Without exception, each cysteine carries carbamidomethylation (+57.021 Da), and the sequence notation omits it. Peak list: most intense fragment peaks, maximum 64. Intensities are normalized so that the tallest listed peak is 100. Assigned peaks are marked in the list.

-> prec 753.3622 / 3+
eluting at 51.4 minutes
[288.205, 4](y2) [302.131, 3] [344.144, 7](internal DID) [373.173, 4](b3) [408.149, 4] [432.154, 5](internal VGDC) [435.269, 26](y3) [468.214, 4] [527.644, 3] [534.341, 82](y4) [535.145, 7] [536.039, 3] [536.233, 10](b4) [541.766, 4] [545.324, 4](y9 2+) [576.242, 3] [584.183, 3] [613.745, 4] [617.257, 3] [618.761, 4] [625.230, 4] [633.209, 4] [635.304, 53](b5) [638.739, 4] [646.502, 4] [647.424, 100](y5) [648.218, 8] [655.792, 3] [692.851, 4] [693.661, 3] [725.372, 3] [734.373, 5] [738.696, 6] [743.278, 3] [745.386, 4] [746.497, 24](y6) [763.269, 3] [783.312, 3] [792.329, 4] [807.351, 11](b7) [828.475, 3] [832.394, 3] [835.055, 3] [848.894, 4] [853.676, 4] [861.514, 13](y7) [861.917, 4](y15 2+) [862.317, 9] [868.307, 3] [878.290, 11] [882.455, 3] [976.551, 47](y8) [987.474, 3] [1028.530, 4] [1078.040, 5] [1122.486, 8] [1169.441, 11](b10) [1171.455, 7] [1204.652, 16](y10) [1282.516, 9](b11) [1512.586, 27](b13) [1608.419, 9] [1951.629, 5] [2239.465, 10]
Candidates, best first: {"KDEYVGDCSDIDDVIVFLR": "high, 99%"}
Modifications: only the fixed ones
Calculated monoisotopic mass: 2257.0573 Da
Mass error: +3.3 ppm
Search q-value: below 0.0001
Observed mass: 2257.065 Da

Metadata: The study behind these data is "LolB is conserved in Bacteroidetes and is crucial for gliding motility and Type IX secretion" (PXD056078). The sample was sourced from Flavobacterium johnsoniae. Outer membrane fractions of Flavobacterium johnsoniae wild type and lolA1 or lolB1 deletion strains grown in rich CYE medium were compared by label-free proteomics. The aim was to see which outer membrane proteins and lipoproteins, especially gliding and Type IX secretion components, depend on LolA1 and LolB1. Proteins were cut into peptides with trypsin. Data acquired on timsTOF Pro.